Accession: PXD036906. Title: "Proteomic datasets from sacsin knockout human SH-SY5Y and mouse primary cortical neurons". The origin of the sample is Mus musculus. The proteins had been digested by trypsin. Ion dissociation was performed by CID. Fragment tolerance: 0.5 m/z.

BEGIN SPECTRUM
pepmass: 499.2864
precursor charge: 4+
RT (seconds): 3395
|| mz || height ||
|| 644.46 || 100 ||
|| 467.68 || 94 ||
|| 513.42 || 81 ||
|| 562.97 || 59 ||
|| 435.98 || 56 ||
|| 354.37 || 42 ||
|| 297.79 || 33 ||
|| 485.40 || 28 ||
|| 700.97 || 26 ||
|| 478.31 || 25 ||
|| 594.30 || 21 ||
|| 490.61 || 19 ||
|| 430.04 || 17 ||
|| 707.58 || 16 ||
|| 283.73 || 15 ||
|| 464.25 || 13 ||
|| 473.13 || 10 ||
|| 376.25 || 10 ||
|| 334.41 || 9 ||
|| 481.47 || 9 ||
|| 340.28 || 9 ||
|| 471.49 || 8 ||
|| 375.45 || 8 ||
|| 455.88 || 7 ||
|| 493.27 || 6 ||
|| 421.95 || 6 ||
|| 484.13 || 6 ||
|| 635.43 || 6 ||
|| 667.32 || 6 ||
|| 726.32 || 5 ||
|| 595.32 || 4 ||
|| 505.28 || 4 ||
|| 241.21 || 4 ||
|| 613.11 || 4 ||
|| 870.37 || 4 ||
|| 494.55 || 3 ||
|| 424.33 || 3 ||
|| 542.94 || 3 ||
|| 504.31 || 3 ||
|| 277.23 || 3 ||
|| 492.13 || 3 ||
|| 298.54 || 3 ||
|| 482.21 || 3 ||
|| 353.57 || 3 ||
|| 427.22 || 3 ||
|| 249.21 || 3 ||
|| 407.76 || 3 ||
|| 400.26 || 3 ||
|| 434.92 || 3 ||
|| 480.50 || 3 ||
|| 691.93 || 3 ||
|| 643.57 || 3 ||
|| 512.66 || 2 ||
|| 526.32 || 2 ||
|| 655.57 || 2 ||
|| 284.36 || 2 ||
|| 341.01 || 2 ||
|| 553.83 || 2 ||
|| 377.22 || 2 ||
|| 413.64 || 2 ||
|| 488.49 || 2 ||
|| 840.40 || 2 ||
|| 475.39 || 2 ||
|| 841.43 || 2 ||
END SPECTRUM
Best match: [TMT6plex]-HNIIYVN[Deamidated]GSVPGHK[TMT6plex]
Match confidence: probable
Modified residues: a TMT 6/10/11-plex tag on the N-terminus, deamidation on N7 and a TMT 6/10/11-plex tag on K14
Elemental formula: C85[13C]8H146N22[15N]2O24
Mass error: +0.7 ppm
Explained intensity: 74%
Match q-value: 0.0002
Protein's organism: Mus musculus
Neutral mass: 1993.116 Da
Order taken from the database: H1-N2, G8-V10, P11-G12
Ions assigned:
- y10 2+, 644.46
- y11 3+, 467.68
- y2, 513.42
- y9 2+, 562.97
- b5 2+, 435.98
- b4 2+, 354.37
- b3 2+, 297.79
- b6 2+, 485.40
- y11 2+, 700.97
- b3, 594.30
- y10 3+, 430.04
- b4, 707.58
- b2-NH3, 464.25
- y1, 376.25
- y4 2+, 334.41
- b2, 481.47
- y7 2+, 455.88
- b3 13C, 595.32
- y1 13C, 377.22